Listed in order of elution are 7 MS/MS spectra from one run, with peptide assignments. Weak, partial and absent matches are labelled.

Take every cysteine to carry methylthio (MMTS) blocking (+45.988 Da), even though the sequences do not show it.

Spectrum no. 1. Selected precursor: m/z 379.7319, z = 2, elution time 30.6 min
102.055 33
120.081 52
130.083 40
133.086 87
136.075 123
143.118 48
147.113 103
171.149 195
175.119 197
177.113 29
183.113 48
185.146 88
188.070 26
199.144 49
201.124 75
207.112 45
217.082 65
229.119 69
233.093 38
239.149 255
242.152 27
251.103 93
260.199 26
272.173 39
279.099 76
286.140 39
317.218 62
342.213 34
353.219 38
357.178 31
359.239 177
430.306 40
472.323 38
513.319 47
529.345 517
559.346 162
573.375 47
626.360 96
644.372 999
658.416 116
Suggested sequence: TPSIALR at M+1
Assignment confidence: likely, 80%
Runners-up: nothing close
Observed mass: 757.449 Da (M+1 peak)
Peak annotations: 175.12 is y1, 286.14 is b3, 342.21 is y3-17, 359.24 is y3, 472.32 is y4

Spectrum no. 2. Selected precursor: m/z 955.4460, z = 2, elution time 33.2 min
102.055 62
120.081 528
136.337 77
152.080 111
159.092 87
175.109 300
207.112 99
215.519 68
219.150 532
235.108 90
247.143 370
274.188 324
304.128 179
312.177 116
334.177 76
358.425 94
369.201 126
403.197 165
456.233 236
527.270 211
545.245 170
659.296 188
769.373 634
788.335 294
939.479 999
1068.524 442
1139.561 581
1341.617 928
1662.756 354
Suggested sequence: FVSSFSDAEGINQASGHR at M+1
Assignment confidence: confident, 99%
Runners-up: nothing close
Chemical formula: C81H121N25O29
Intensity explained: 78%
Observed mass: 1908.877 Da (M+1 peak)
Peak annotations: 102.06 is immonium E, 120.08 is immonium F, 207.11 is int(SF-28), 219.15 is a2, 235.11 is int(SF), 247.14 is b2, 312.18 is y2, 334.18 is b3, 369.20 is y3, 403.20 is b4-18, 456.23 is y4, 527.27 is y5, 769.37 is y7, 939.48 is y9, 1068.52 is y10, 1139.56 is y11, 1341.62 is y13, 1662.76 is y16

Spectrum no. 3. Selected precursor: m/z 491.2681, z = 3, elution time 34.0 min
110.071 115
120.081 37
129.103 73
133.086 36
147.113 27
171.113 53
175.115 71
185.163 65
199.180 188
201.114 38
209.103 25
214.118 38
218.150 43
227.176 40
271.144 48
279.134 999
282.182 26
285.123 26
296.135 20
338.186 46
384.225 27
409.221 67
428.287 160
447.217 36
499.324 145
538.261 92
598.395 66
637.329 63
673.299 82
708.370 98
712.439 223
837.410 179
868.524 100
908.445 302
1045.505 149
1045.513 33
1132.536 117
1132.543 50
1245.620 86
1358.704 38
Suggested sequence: LLISHAEAVEAYR
Assignment confidence: confident, 99%
Runners-up: nothing close
Chemical formula: C66H106N18O20
Intensity explained: 39%
Observed mass: 1470.782 Da
Specificity: one end was not made by the enzyme
Peak annotations: 110.07 is immonium H, 199.18 is a2, 227.18 is b2, 296.14 is int(SHA), 338.19 is y2, 409.22 is y3, 538.26 is y4, 637.33 is y5, 708.37 is y6, 837.41 is y7, 908.45 is y8, 1045.51 is y9, 1132.54 is y10, 1245.62 is y11, 1358.70 is y12

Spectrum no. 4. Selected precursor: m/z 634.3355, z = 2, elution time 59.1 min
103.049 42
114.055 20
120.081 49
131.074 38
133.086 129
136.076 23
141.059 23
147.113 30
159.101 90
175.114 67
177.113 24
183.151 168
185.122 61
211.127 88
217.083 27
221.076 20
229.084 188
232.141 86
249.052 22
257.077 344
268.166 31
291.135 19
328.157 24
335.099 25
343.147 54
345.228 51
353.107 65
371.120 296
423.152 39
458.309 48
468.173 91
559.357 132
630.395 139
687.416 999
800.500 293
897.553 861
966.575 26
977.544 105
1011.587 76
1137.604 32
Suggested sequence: [+26.0157]-DDNPIGATLIGR
Assignment confidence: probable, 85%
Runners-up: nothing close
Intensity explained: 75%
Observed mass: 1266.656 Da
Peak annotations: 114.06 is a1, 229.08 is a2, 232.14 is y2, 257.08 is b2, 268.17 is int(PIG), 345.23 is y3, 353.11 is b3-18, 371.12 is b3, 458.31 is y4, 468.17 is b4, 559.36 is y5, 630.40 is y6, 687.42 is y7, 800.50 is y8, 897.55 is y9, 1011.59 is y10

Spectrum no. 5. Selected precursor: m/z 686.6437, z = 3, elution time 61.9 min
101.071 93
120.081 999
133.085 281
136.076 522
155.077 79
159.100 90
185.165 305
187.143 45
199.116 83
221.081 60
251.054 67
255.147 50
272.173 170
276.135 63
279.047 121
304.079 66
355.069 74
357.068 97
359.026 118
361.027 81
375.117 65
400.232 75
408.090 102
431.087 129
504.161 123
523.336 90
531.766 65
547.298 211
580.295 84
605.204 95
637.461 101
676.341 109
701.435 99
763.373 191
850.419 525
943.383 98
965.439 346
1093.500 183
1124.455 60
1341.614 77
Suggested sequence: VIPGCAETFQDSSEFQPR at M+1
Assignment confidence: confident, 99%
Runners-up: nothing close
Chemical formula: C88H133N23O30S2
Intensity explained: 58%
Observed mass: 2056.909 Da (M+1 peak)
Peak annotations: 101.07 is immonium Q, 120.08 is immonium F, 185.17 is a2, 255.15 is y2-17, 272.17 is y2, 276.14 is int(FQ), 304.08 is int(PGC), 375.12 is int(PGCA), 400.23 is y3, 504.16 is int(PGCAE), 547.30 is y4, 676.34 is y5, 763.37 is y6, 850.42 is y7, 965.44 is y8, 1093.50 is y9, 1341.61 is y11

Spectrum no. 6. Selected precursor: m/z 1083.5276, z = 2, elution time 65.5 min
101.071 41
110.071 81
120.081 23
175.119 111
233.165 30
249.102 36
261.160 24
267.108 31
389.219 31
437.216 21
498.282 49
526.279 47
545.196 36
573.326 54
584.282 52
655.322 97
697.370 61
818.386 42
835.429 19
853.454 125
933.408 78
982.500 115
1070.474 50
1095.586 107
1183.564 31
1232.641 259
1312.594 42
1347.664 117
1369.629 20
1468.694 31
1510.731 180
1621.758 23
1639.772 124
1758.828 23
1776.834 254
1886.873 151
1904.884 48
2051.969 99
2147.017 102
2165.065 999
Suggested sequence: IFQHEYDHLEGVLFFDR at M+1
Assignment confidence: confident, 99%
Runners-up: nothing close
Chemical formula: C102H141N25O28
Intensity explained: 69%
Observed mass: 2165.041 Da (M+1 peak)
Peak annotations: 101.07 is immonium Q, 110.07 is immonium H, 120.08 is immonium F, 175.12 is y1, 233.17 is a2, 261.16 is b2, 267.11 is int(HE), 389.22 is b3, 437.22 is y3, 498.28 is a4, 526.28 is b4, 545.20 is int(HEYD), 584.28 is y4, 655.32 is b5, 697.37 is y5, 818.39 is b6, 853.45 is y7, 933.41 is b7, 982.50 is y8, 1070.47 is b8, 1095.59 is y9, 1183.56 is b9, 1232.64 is y10, 1312.59 is b10, 1347.66 is y11, 1369.63 is b11, 1468.69 is b12, 1510.73 is y12, 1621.76 is y13-18, 1639.77 is y13, 1758.83 is y14-18, 1776.83 is y14, 1886.87 is y15-18, 1904.88 is y15, 2051.97 is y16

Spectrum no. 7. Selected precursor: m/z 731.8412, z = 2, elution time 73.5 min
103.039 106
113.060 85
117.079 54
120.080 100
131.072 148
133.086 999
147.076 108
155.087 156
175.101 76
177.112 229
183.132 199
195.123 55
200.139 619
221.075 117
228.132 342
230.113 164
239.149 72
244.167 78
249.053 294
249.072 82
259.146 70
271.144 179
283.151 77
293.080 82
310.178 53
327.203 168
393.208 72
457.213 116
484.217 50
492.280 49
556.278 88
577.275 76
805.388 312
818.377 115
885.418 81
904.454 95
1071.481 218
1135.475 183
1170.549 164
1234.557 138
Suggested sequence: NLVDAMFDVM[+15.9949]YK at M+1
Assignment confidence: confident, 99%
Runners-up: nothing close
Chemical formula: C65H100N14O20S2
Intensity explained: 38%
Observed mass: 1461.668 Da (M+1 peak)
Peak annotations: 120.08 is immonium F, 200.14 is a2, 228.13 is b2, 310.18 is y2, 327.20 is b3, 457.21 is y3, 492.28 is y4-64, 556.28 is y4, 818.38 is y6, 885.42 is y7-64, 1071.48 is y9-64, 1135.48 is y9, 1170.55 is y10-64, 1234.56 is y10

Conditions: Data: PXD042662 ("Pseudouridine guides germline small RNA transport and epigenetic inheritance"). The sample originates from Arabidopsis thaliana. Proteins were cut into peptides with trypsin. Mass spectrometer used: Orbitrap Exploris 480.